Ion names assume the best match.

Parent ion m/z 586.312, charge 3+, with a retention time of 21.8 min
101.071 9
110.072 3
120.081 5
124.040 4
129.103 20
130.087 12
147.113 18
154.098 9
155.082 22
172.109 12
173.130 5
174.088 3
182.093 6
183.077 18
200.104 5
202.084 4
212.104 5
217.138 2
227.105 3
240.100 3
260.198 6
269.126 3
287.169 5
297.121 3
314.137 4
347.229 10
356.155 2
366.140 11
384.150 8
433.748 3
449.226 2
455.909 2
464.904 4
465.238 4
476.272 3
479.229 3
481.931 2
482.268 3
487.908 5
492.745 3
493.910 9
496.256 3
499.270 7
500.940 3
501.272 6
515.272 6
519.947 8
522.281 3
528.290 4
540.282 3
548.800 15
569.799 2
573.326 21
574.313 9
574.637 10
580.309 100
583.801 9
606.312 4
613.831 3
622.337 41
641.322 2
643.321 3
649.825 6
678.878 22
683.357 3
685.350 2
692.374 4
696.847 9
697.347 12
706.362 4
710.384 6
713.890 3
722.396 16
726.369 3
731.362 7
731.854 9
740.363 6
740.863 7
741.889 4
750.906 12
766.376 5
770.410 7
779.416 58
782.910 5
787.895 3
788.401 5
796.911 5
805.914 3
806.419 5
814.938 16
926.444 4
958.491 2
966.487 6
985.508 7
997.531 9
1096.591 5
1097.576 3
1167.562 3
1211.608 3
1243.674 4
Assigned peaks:
y1+ +K: 147.113
y2+ +L: 260.198
y3+ +S: 347.229
y4+ +E: 476.272
y5+ +P: 573.326
y5++: 287.169
y6+ +H: 710.384
y7++ +R: 433.748
y8+ +M: 997.531
y8++: 499.270
y9+ +V: 1096.591
y9++: 548.800
y10+ +F: 1243.674
y10++: 622.337
y11++ +L: 678.878
y12++ +S: 722.396
y13++ +G: 750.906
y13+++: 500.940
y14++ +G: 779.416
y14+++: 519.947
y15++ +A: 814.938
b2+ +QA: 200.104
b12++: 641.322
b15++ +ESL: 805.914
y1-H2O+: 129.103
y1-NH3+: 130.087
y6-H2O+: 692.374
y9-NH3++: 540.282
y10-NH3++: 613.831
y12-NH3++: 713.890
y13-H2O++: 741.889
y14-H2O++: 770.410
y15-NH3++: 806.419
b2-H2O+: 182.093
b2-NH3+: 183.077
b3-NH3+: 240.100
b4-NH3+: 297.121
b5-NH3+: 384.150
b6-H2O+: 496.256
b7-H2O+: 643.321
b10-H2O++: 515.272
b11-NH3+: 1167.562
b11-H2O++: 583.801
b13-H2O++: 696.847
b13-NH3++: 697.347
b14-H2O++: 740.363
b14-NH3++: 740.863
b15-H2O++: 796.911
a1+: 101.071
a2+: 172.109
prec-H2O+++: 580.309
internal GGS: 202.084
internal PE: 227.105
internal PES: 314.137
immonium H: 110.072
immonium F: 120.081
Top hit: QAGGSLFVMRHPESLK
Assignment confidence: 0.99
Competing matches: none
Mods: none
Theoretical neutral mass: 1755.9090 Da
Bonds covered: 15 of 15
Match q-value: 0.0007
Protein match: CO-methylating acetyl-CoA synthase corrinoid iron-sulfur protein small subunit /acetyl-CoA decarbonylase/synthase delta subunit (SAMN02745219_00977, A0A1M6DMW6)
Position in protein: 286-301
Residues whose order the peaks leave open: none

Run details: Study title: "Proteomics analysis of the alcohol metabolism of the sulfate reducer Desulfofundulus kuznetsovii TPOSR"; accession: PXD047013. In terms of species, the sample is from Desulfofundulus sp. TPOSR. enzyme=trypsin. Acquisition details: instrument Orbitrap Exploris 480, fragmentation HCD.